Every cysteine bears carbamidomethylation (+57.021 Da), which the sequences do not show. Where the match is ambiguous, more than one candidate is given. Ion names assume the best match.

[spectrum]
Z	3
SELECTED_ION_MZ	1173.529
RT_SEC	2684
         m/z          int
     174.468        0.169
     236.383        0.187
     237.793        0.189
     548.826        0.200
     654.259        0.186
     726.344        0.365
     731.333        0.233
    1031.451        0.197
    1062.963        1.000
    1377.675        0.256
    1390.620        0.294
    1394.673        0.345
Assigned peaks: 726.344 (y8); 1390.620 (y14); 1062.963 (y21^2); 1394.673 (b12)
Proposed sequence: TFLWNYGQGDVLPTGGQM(ox)FGSGNYWGGGYSSAK [tentative, 60%] or another sequence or form [tentative, 40%]

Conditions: Taxonomy: Ferrimicrobium acidiphilum DSM 19497. Experimental condition: strain: DSM 19497; material: cells. Proteolysis was carried out with trypsin. MS2 spectra: HCD, acquired on Orbitrap Fusion.